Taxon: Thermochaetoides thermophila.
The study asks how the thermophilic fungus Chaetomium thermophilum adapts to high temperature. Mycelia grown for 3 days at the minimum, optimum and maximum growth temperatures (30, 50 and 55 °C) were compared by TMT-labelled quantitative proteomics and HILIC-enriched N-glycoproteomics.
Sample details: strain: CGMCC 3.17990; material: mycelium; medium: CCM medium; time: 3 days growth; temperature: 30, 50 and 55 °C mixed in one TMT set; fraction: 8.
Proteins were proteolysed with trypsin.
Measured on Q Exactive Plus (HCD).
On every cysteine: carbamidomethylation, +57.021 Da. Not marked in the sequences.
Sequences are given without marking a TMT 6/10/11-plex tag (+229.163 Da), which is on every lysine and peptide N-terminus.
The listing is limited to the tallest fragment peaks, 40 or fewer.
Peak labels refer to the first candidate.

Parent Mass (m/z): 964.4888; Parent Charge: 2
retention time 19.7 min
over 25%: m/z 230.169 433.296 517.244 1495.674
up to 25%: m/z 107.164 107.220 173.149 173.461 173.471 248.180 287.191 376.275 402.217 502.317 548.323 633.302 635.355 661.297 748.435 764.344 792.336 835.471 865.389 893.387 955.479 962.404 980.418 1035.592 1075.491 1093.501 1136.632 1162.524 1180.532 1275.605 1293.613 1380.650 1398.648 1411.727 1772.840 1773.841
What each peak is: y1 +K = 376.275, y2 +G = 433.296, y3 +N(deam) = 548.323, y4 +S = 635.355, y5 +I = 748.435, y6 +S = 835.471, y8 +SL = 1035.592, y9 +T = 1136.632, y12 +GSM = 1411.727, b1 +G = 287.191, b2 +D = 402.217, b3 +D = 517.244, b5 +GS = 661.297, b6 +M = 792.336, b7 +T = 893.387, b8 +S = 980.418, b9 +L = 1093.501, b10 +S = 1180.532, b11 +I = 1293.613, b12 +S = 1380.650, b13 +N(deam) = 1495.674, b8-H2O = 962.404, b9-H2O = 1075.491, b10-H2O = 1162.524, b11-H2O = 1275.605, a5 = 633.302, a6 = 764.344, a7 = 865.389, parent-H2O++ = 955.479, whole tag = 230.169
Sequence: GDDGSMTSLSISN(deam)GK
Match confidence: secure, 99%
Also possible: none in contention
Calculated monoisotopic mass: 1926.9610 Da
Error: +1.1 ppm
Explained intensity: 89%
From protein: Hydrolase-like protein (CTHT_0039210, G0S3X4)
Position in protein: 47-61
Taxon: Chaetomium thermophilum
Observed mass: 1926.963 Da
Residues the ladder does not order: G4-S5